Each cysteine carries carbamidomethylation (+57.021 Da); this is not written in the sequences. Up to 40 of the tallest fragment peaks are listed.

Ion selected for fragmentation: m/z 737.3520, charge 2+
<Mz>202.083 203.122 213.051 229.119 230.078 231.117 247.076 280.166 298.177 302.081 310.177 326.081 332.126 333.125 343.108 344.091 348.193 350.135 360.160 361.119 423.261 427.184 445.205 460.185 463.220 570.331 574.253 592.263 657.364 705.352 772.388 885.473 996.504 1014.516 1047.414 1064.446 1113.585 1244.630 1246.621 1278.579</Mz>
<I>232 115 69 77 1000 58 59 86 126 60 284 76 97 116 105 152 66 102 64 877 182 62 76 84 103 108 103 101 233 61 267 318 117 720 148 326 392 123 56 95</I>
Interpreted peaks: 310.177 [y2 +YK], 423.261 [y3 +L], 570.331 [y4 +F], 657.364 [y5 +S], 772.388 [y6 +D], 885.473 [y7 +I], 1014.516 [y8 +E], 1113.585 [y9 +V], 1244.630 [y10 +M], 230.078 [b2 +ND], 361.119 [b3 +M], 460.185 [b4 +V], 996.504 [y8-H2O], 213.051 [b2-NH3], 343.108 [b3-H2O], 344.091 [b3-NH3], 202.083 [a2], 333.125 [a3], 203.122 [internal MV-CO], 229.119 [internal VE], 231.117 [internal MV], 247.076 [internal DM], 332.126 [internal DSF-H2O], 348.193 [internal SFL], 350.135 [internal DSF], 360.160 [internal MVE], 463.220 [internal IDSF]
Sequence: NDMVEIDSFLYK
How sure: high
Elemental formula: C66H100N14O22S; Theoretical neutral mass: 1472.6857 Da; Error: +2.5 ppm; Explained intensity: 82%; Bonds covered: 9 of 11; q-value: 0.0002; From protein: Basic juvenile hormone-suppressible protein 1 (LOC113509921, A0A6J1WF64); Location: 556-567; Species: Galleria mellonella

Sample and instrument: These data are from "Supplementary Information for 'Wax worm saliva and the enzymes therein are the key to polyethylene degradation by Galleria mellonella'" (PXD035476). The sample is from Galleria mellonella. The digesting enzyme was trypsin. The measurements were made on Q Exactive HF.